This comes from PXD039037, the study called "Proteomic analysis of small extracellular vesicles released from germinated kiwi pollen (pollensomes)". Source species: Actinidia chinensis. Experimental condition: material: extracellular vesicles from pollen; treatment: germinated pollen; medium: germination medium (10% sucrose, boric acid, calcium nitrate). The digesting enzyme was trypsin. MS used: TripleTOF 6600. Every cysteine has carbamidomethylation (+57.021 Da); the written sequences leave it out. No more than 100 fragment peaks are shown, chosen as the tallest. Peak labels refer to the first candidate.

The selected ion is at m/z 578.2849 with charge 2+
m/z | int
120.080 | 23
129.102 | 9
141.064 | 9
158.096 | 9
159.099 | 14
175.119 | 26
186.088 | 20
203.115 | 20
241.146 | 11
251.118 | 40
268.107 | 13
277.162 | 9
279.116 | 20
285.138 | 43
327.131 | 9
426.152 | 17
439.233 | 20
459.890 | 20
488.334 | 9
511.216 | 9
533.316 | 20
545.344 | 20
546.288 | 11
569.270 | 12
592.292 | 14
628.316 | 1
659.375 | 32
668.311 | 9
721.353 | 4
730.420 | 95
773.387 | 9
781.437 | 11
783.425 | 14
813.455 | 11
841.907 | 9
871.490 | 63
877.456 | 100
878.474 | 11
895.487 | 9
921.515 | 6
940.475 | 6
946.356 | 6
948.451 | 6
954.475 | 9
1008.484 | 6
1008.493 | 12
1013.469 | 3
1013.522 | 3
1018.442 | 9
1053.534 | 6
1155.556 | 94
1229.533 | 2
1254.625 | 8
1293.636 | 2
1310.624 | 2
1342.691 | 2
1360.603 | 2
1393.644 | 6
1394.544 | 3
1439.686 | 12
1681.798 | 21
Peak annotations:
imm. F 120.080
y1 175.119
internal-AN 186.088
a2 251.118
b2 279.116
b3 426.152
y8 2+ 439.233
y5 545.344
p-CH4SO 2+ 546.288
y6 659.375
y7 730.420
y8-CH4SO 813.455
y8 877.456
y9 1008.493
p 1155.556
Potential peptides:
* FMM[Oxidation]ANGTLVR, secure, 99%
Mods: oxidation on M3
Formula: C49H82N14O14S2
Calculated monoisotopic mass: 1154.5576 Da
Precursor mass error: -2.1 ppm
Bonds covered: 6 of 9
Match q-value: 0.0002
Measured neutral mass: 1154.555 Da
Stretches of unproven order: G6-V9